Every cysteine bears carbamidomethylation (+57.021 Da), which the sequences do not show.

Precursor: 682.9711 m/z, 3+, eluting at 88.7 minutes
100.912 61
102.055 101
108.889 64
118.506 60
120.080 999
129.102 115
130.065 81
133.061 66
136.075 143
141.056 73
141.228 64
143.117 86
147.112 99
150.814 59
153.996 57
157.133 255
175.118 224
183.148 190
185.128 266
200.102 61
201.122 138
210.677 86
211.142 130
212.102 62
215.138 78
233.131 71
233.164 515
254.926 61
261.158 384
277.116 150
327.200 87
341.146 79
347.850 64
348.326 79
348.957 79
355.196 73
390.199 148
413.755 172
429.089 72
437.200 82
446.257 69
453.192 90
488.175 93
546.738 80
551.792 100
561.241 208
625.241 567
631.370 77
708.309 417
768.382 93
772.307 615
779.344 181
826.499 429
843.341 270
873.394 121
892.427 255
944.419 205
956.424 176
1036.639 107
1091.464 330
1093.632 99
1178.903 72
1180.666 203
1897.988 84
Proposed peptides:
  LFEVDPDGAM[+15.9949]LAFGDM[+15.9949]MR - 0.50
  LFEVDPDGAM[+15.9949]LAFGDMM[+15.9949]R - 0.50
Same sequence; the site is what is uncertain.
Protein match: Acyl-[acyl-carrier-protein] desaturase (AXG93_4548s1100, A0A176W9S2)
Location: 318-335
Measured neutral mass: 2045.891 Da
Matched peaks (best match): {"102.055": "immonium E", "120.080": "immonium F", "157.133": "LA-CO internal", "175.118": "y1", "185.128": "LA internal", "233.164": "a2", "261.158": "b2", "277.116": "FE internal", "341.146": "PDGA internal", "390.199": "b3", "453.192": "y3", "488.175": "PDGAM[+15.9949] internal", "561.241": "y5-CH4SO", "625.241": "y5", "708.309": "y6-CH4SO", "772.307": "y6", "779.344": "y7-CH4SO", "843.341": "y7", "873.394": "b8", "892.427": "y8-CH4SO", "956.424": "y8", "1091.464": "b10"}

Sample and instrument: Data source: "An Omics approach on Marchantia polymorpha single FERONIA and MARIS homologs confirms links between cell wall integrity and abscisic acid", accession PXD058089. Biological source: Marchantia polymorpha. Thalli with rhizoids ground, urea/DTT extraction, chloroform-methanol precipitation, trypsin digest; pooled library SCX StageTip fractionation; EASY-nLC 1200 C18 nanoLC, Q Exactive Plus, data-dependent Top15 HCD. The sample: run type: fraction series; material: thallus with rhizoids; pooled conditions: Tak-1, Tak-2, Mpfer-1, Mpmri-1; extract: strong cation exchange fractionation; fraction: SCX fraction 6. Enzyme: trypsin. Acquired on Q Exactive Plus with HCD.